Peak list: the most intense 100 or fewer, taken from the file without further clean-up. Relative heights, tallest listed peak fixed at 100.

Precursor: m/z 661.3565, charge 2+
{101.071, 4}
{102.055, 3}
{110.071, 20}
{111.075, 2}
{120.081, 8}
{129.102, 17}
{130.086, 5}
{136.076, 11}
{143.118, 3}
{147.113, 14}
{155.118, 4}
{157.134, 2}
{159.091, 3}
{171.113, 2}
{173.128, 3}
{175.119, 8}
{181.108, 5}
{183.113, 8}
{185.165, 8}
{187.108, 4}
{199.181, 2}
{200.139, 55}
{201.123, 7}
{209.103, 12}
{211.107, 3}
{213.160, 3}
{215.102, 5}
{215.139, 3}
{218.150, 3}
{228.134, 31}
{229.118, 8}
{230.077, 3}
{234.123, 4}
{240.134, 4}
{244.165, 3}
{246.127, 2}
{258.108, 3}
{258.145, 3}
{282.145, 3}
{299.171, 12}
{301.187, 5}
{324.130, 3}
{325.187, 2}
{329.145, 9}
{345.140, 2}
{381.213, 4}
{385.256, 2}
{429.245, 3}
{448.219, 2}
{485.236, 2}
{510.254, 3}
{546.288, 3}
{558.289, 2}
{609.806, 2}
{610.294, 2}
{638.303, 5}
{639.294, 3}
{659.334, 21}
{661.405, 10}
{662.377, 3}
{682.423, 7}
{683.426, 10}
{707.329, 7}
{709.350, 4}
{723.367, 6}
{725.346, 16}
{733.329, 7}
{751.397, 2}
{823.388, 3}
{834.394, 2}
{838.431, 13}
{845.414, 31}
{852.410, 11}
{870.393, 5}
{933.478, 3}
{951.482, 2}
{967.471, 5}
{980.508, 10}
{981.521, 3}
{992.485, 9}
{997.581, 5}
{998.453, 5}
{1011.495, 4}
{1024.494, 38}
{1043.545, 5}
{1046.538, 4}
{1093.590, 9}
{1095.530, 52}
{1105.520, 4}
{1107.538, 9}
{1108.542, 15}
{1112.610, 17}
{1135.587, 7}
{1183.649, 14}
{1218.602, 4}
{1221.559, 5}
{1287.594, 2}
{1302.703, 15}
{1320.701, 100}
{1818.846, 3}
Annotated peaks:
| m/z | ion |
|---|---|
| 102.055 | imm(E) |
| 129.102 | y1-H2O |
| 130.086 | y1-NH3 |
| 136.076 | imm(Y) |
| 147.113 | y1 |
| 201.123 | a2 |
| 211.107 | b2-H2O |
| 229.118 | b2 |
| 258.145 | y2-H2O |
| 723.367 | y6 |
| 834.394 | y7-H2O |
| 852.410 | y7 |
| 980.508 | y8 |
| 1093.590 | y9 |
Candidate: DLLKEYGNIEK
Match confidence: 0.90
Not ruled out: none
Mods: none | Matched intensity: 13% | Cleavages seen: 5 of 10 | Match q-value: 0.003 | Residues the ladder does not order: D1-L2, Y6-E10

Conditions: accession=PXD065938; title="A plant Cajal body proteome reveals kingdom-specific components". Source organism: Nicotiana benthamiana. Conditions of this sample: material: leaf nuclear fractions and isolated Cajal bodies; extract: fluorescence-activated sorted nuclei and particles, crosslink reversed; method: label-free, Orbitrap Exploris 480, top20 HCD; pooled peak list. Digestion: trypsin. Where isotope peaks gave a fragment's charge, it was converted to its singly charged m/z.